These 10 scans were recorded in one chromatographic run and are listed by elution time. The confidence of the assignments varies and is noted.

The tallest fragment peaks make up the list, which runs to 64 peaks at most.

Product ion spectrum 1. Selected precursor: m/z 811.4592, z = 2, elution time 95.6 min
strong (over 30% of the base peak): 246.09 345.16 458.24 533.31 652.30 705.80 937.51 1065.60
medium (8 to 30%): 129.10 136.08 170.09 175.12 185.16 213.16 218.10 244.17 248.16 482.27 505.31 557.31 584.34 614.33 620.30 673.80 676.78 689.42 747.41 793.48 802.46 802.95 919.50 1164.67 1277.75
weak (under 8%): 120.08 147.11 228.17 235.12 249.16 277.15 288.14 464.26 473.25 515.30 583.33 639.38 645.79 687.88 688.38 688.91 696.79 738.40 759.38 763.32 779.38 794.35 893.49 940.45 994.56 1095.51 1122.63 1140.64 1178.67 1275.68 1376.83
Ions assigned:
- y1-H2O, 129.10
- y1, 147.11
- int. VL-CO, 185.16
- int. VL, 213.16
- a2, 218.10
- int. VK, 228.17
- int. PH, 235.12
- b2, 246.09
- y2, 248.16
- b3, 345.16
- b4, 458.24
- y4-H2O, 464.26
- y4, 482.27
- y10++, 533.31
- b5, 557.31
- y5, 583.33
- y12++, 639.38
- b13++, 687.88
- b13++ M+1, 688.38
- y13++, 688.91
- b14++, 738.40
- prec-H2O++, 802.46
- prec-NH3++, 802.95
- y9-H2O, 919.50
- y9, 937.51
- y10, 1065.60
- b11-H2O, 1122.63
- b11, 1140.64
- y11, 1164.67
- y12, 1277.75
- y13, 1376.83
Sequences that fit:
* [Carbamidomethyl]-GMVLVKPGSITPHTK: 45%
* GM[Carbamidomethyl]VLVKPGSITPHTK: 25%
* anything else: 30%
Positional isomers that this scan does not fully resolve.

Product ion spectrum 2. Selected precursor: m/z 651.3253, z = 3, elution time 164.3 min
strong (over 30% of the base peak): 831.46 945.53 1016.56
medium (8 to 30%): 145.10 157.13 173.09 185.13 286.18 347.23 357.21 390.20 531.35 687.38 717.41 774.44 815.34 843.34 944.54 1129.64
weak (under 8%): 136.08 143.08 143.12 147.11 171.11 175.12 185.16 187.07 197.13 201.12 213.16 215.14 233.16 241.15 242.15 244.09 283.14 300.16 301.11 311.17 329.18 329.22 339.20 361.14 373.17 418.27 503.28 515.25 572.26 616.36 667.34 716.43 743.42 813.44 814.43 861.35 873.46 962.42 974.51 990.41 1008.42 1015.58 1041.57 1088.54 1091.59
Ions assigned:
- b2, 143.08
- int. AV-CO, 143.12
- y1, 147.11
- int. LA-CO, 157.13
- int. AV, 171.11
- int. LA, 185.13
- int. AD, 187.07
- y4-NH3++, 201.12
- b3, 242.15
- int. GGE, 244.09
- int. GEL, 300.16
- int. GGGE, 301.11
- b4-H2O, 311.17
- b4, 329.18
- y3-H2O, 329.22
- y3, 347.23
- int. VSAD, 373.17
- y4, 418.27
- b6, 515.25
- y5, 531.35
- y7, 717.41
- y8, 774.44
- y9-H2O, 813.44
- y9-NH3, 814.43
- y9, 831.46
- b10-H2O, 843.34
- b10, 861.35
- y10, 944.54
- b11-H2O, 990.41
- b11, 1008.42
Sequences that fit:
* AAVSADS[Formyl]SGSFIGGGELASLK: 30%
* AAVSADSS[Formyl]GSFIGGGELASLK: 30%
* AAVSADSSGS[Formyl]FIGGGELASLK: 30%
Positional isomers that this scan does not fully resolve.

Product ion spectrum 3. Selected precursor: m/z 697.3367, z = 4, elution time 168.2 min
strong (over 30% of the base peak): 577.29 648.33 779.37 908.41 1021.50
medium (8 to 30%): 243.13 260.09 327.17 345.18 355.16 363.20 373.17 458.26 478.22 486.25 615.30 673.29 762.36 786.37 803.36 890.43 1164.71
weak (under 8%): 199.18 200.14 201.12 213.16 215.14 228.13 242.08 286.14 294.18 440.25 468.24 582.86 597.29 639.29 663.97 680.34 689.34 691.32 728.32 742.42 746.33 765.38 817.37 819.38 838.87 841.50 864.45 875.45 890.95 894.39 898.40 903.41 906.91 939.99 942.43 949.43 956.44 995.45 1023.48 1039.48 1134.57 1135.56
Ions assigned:
- y7-NH3++, 373.17
- y12-H2O++, 615.30
- y6, 648.33
- b6, 673.29
- y7, 762.36
- b7, 786.37
- y8, 875.45
- b15-NH3++, 898.40
- b15++, 906.91
- b8, 949.43
- b16++, 956.44
Sequences that fit:
* TREGNDLYEEFK[Carbamidomethyl]ESGVINADDLSK: 15%
* TREGNDLYE[Carbamidomethyl]EFKESGVINADDLSK: 5%
* TREGNDLYEEFKE[Carbamidomethyl]SGVINADDLSK: 5%
* TREGNDLYEE[Carbamidomethyl]FKESGVINADDLSK: 5%
* anything else: 70%
Positional isomers that this scan does not fully resolve.

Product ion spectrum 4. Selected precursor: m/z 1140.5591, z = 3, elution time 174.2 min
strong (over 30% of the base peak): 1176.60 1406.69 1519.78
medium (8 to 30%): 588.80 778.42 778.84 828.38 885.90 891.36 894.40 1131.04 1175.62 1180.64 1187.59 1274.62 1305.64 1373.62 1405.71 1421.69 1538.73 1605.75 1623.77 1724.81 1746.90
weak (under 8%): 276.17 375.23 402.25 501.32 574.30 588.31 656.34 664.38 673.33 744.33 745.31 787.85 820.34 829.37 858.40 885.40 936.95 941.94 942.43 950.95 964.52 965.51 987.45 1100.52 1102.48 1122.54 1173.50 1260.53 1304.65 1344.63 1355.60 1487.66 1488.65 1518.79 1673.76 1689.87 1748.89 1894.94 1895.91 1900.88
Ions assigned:
- y3, 402.25
- y4, 501.32
- y10++, 588.80
- y5, 664.38
- b14++, 744.33
- y6, 778.42
- b15-H2O++, 778.84
- b15++, 787.85
- b16-H2O++, 828.38
- b18-H2O++, 885.40
- b18-NH3++, 885.90
- b8, 891.36
- b18++, 894.40
- b19-H2O++, 941.94
- b19-NH3++, 942.43
- b19++, 950.95
- y8, 964.52
- b22++, 1122.54
- b11, 1173.50
- y10, 1176.60
- b12, 1260.53
- y11, 1305.64
- b13-H2O, 1355.60
- b13, 1373.62
- y12, 1406.69
- b14, 1487.66
- b14 M+1, 1488.65
- y13, 1519.78
- b16, 1673.76
- y15, 1689.87
- y16, 1746.90
- b19, 1900.88
Sequences that fit:
* AAEYM[Oxidation]THAPNASINSVGGIITEPN[Deamidated]SVNYVNLR: 90%
PTMs: oxidation on M5 and deamidation on N24; Calculated mass: 3418.6463 Da

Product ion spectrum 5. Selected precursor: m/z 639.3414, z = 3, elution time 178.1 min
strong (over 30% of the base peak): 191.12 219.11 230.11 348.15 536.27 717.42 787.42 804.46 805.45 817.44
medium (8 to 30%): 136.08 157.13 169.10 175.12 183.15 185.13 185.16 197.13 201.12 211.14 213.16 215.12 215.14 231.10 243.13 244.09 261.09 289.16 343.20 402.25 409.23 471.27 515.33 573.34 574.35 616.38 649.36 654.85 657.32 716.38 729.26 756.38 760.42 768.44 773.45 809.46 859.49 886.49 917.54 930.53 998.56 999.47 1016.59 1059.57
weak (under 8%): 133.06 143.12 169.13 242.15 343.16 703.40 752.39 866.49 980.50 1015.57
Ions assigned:
- y1, 175.12
- b2, 230.11
- y2, 289.16
- int. VDQ, 343.16
- b3, 343.20
- y3, 402.25
- y4, 515.33
- y5, 616.38
- b6, 657.32
- y6, 717.42
- b7, 756.38
- y14++, 787.42
- y7, 804.46
- y8, 917.54
- b9, 999.47
Sequences that fit:
* TQLQGQ[Deamidated]VDQLSTTIINR: 65%
* TQLQ[Deamidated]GQVDQLSTTIINR: 30%
Positional isomers that this scan does not fully resolve.

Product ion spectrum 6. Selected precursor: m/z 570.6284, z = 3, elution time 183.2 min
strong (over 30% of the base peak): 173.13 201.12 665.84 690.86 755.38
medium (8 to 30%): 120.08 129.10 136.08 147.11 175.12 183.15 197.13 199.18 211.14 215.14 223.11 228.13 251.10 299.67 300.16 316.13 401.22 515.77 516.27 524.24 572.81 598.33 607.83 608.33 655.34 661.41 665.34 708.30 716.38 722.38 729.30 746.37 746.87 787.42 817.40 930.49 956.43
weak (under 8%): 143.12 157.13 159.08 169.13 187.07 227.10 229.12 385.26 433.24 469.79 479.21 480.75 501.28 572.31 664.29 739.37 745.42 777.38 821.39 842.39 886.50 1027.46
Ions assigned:
- y1-H2O, 129.10
- y1, 147.11
- a2, 173.13
- b2, 201.12
- y4, 433.24
- y12++, 655.34
- y13++, 690.86
- y7, 745.42
- y14-H2O++, 746.37
- y14-NH3++, 746.87
- y14++, 755.38
Sequences that fit:
* SLEASVNELAQITGQK with a sodium ion in place of a proton (+21.982 Da) (unlocalised): 40%
* anything else: 60%

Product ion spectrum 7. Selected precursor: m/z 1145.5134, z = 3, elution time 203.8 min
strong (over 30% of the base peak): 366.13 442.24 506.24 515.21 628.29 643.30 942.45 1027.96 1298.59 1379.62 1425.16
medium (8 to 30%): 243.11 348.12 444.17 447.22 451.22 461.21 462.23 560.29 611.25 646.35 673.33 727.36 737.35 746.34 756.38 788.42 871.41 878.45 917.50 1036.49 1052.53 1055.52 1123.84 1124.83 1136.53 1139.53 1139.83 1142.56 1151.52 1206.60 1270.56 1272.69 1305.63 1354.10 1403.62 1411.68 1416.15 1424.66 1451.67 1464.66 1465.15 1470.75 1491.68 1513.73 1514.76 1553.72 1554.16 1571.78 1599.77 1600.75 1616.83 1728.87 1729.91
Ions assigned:
- int. SYD-H2O, 348.12
- int. SYD, 366.13
- y4-CH4SO, 442.24
- b4, 444.17
- y4, 506.24
- b5, 515.21
- b6, 628.29
- y5, 643.30
- b7, 727.36
- y13-H2O++, 737.35
- y13++, 746.34
- y6, 756.38
- y7, 871.41
- y8-CH4SO, 878.45
- y8, 942.45
- y18++, 1027.96
- y9, 1055.52
- prec-CH4SO+++, 1123.84
- y10, 1142.56
- y11, 1305.63
- y23++, 1354.10
- b12, 1379.62
- y24++, 1403.62
- y25-NH3++, 1451.67
- b26++, 1464.66
- y13, 1491.68
Sequences that fit:
* DNVDALVDYMKDPTSYDGEYSIADLHPSM[Oxidation]R with an M+1 precursor: 85%
* DNVDALVDYMKDPTSYDGEYSIADLHP[Oxidation]SMR with an M+1 precursor: 5%
Positional isomers that this scan does not fully resolve.
PTMs: oxidation on M29; Calculated mass: 3432.5126 Da

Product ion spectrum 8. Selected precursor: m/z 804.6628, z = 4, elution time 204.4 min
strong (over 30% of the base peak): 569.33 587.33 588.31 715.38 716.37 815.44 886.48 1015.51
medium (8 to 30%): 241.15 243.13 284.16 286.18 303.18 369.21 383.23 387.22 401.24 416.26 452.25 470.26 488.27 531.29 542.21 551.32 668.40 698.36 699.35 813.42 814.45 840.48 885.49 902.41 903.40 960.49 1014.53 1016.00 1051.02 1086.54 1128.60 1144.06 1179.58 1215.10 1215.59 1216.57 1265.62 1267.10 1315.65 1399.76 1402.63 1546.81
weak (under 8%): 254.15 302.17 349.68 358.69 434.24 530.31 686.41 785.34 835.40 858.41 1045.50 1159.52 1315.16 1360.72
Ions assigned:
- int. LE, 243.13
- int. VTT-H2O, 284.16
- b3, 286.18
- int. VTT, 302.17
- y2, 303.18
- y6++, 358.69
- b4-H2O, 369.21
- b4, 387.22
- int. VVTT, 401.24
- y3, 416.26
- b5-H2O, 470.26
- b5, 488.27
- y4, 531.29
- b6-H2O, 569.33
- y5, 588.31
- b7-H2O, 668.40
- b7, 686.41
- y6-NH3, 699.35
- y6, 716.37
- y7, 815.44
- y15++, 835.40
- b9-H2O, 840.48
- y8, 886.48
- y9, 1015.51
- y19++, 1051.02
- y20++, 1086.54
- y10, 1128.60
- y21++, 1144.06
- y22++, 1179.58
- y23++, 1215.10
- y24++, 1265.62
- y25++, 1315.16
- y25++ M+1, 1315.65
- b15, 1399.76
- b16, 1546.81
Sequences that fit:
* SVVTTVVTAADAAGRFPSQNDLEAVQGN[Deamidated]IQR: 95%
PTMs: deamidation on N28; Calculated mass: 3214.6218 Da

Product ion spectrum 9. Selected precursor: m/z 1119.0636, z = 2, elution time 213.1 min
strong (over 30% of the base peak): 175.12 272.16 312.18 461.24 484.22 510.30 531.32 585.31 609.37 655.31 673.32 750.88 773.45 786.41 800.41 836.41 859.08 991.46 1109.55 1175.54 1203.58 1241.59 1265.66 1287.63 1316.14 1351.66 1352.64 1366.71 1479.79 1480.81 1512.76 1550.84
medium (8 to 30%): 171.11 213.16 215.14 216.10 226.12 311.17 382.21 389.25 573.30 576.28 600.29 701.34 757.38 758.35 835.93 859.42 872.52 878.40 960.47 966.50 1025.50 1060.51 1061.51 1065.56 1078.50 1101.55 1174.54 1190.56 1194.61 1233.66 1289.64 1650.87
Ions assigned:
- y1, 175.12
- b2, 216.10
- y2, 312.18
- y4, 484.22
- b8, 758.35
- y8, 966.50
- b11-H2O, 1025.50
- y9, 1065.56
- y10, 1194.61
- y11, 1265.66
- y12, 1366.71
- y13, 1479.79
- y14, 1550.84
Sequences that fit:
* NTAGQ[Deamidated]DVALTAEVQQLLGDHR: 45%
* NTAGQDVALTAEVQQLLGDHR with an M+1 precursor: 40%
* anything else: 15%
Either deamidation, or the instrument picked a heavier isotope.

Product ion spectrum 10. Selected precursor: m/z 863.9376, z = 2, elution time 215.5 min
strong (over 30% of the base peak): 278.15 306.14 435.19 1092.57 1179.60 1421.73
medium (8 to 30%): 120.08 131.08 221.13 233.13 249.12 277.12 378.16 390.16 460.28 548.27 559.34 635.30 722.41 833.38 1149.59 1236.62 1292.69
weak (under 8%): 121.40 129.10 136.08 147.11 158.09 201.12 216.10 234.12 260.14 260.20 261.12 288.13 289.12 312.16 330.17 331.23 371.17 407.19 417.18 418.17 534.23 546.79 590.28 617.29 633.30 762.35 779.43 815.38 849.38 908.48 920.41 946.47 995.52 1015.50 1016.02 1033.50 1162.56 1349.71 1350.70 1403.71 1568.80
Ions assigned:
- immonium F, 120.08
- y1-H2O, 129.10
- a1, 131.08
- immonium Y, 136.08
- y1, 147.11
- int. LS, 201.12
- int. FE-CO, 249.12
- y2, 260.20
- int. FE, 277.12
- a2, 278.15
- b2-H2O, 288.13
- b2, 306.14
- int. ELS-H2O, 312.16
- int. ELS, 330.17
- y3, 331.23
- int. PSW, 371.17
- a3, 407.19
- b3-H2O, 417.18
- b3, 435.19
- y4, 460.28
- int. PSWY, 534.23
- y9++, 546.79
- b4, 548.27
- y5, 559.34
- b5-H2O, 617.29
- b5, 635.30
- y6, 722.41
- int. PSWYVE, 762.35
- y7, 908.48
- y8, 995.52
- y9, 1092.57
- y10, 1179.60
- y11, 1292.69
- y12-H2O, 1403.71
- y12, 1421.73
- y13, 1568.80
Sequences that fit:
* [Carbamidomethyl]-TFELSPSWYVEALK: 60%
* anything else: 40%

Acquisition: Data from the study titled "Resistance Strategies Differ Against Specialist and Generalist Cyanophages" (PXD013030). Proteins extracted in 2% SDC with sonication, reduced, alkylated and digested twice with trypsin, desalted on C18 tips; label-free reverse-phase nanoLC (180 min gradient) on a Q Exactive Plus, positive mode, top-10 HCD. Sample details: organism: Synechococcus; treatment: cyanophage infection. Protease for the digest: trypsin. Fragmentation: HCD.